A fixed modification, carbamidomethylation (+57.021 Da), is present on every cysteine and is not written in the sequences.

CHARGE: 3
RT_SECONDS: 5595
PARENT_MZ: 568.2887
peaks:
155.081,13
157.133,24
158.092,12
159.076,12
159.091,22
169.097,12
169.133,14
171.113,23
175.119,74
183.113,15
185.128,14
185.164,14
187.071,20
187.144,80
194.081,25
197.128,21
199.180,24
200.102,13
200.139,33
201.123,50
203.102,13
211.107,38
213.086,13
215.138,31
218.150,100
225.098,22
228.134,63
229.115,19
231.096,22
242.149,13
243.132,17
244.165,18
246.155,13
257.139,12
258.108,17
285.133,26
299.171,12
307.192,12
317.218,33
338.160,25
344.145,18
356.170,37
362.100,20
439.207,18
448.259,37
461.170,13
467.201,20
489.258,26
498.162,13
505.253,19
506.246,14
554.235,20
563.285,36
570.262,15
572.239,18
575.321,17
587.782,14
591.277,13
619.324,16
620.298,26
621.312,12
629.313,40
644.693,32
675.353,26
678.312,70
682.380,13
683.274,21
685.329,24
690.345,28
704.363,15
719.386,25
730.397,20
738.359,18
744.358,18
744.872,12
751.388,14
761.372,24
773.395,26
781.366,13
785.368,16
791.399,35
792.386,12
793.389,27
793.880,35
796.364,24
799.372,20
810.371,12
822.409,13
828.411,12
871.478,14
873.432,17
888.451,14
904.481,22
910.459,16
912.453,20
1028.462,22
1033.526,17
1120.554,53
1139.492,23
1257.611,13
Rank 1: VQAFHSELIDDMVAK [0.99]
Molecular formula: C75H119N19O24S
Theoretical neutral mass: 1701.8396 Da
Share of listed intensity explained: 37%
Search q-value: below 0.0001
Protein match: Histone deacetylase family protein (SPO3195, Q5LNK8)
Species: Ruegeria pomeroyi
Labelled peaks:
- 218.150: y2+
- 678.312: y6+
- 228.134: b2+
- 1120.554: y10+
- 201.123: y2-NH3+
- 629.313: y11++
- 211.107: b2-NH3+
- 356.170: int(AFH)
- 448.259: y4+
- 563.285: y5+
- 791.399: y7+
- 793.880: y14-NH3++
- 200.139: a2+
- 317.218: y3+
- 793.389: y14-H2O++
- 904.481: y8+
- 799.372: b7+
- 362.100: int(DDM)
- 912.453: b8+
- 344.145: int(IDD)
- 738.359: y13++
- 1033.526: y9+
- 461.170: int(DDMV)
- 1257.611: y11+
- 781.366: b7-H2O+
- 299.171: b3+

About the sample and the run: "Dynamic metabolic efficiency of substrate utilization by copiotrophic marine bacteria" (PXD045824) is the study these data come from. Organisms in this study: Alteromonas macleodii and Ruegeria pomeroyi DSS-3. Experimental condition: strain: DSS-3; material: cells; medium: glucose + acetate. Proteins were proteolysed with trypsin. The experiment used Orbitrap Fusion as its mass spectrometer.